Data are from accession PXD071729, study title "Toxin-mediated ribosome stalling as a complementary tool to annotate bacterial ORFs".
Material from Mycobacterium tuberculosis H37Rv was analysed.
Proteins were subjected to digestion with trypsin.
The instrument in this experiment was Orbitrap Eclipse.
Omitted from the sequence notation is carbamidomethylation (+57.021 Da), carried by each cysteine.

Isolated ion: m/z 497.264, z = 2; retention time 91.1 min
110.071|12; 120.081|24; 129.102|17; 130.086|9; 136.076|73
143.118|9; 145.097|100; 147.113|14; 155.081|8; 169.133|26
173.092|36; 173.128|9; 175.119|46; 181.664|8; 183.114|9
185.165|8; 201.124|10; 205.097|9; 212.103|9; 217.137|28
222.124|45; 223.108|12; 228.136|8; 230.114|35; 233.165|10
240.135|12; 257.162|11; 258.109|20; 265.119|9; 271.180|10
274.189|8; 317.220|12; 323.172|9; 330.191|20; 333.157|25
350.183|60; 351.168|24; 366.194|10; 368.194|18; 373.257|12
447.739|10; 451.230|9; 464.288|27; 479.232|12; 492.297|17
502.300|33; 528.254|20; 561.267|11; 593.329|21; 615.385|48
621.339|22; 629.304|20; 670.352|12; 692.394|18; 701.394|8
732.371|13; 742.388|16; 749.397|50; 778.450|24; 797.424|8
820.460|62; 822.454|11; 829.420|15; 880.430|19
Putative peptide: IMQEAFVR
Reliability: 0.99
Modifications: none
Elemental formula: C44H72N12O12S
Calculated mass: 992.5113 Da
Share of listed intensity explained: 18%
Bonds covered: 6 of 7
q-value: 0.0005
Protein match: Putative cytochrome P450 136 (cyp136, P9WPM7)
Species: Mycobacterium tuberculosis
Measured neutral mass: 992.513 Da
Stretches of unproven order: A5-F6
Explained peaks:
120.081: immonium F
175.119: y1
217.137: a2
257.162: y2-NH3
274.189: y2
366.194: y6-H2O 2+
492.297: y4
621.339: y5
732.371: y6-NH3
749.397: y6
880.430: y7
Likely also present: TAGAVEFGIK (2+, m/z 496.78): y1 147.113, b2 173.092, b3 230.114, y3 317.220, y4 464.288, y5 593.329, y8 820.460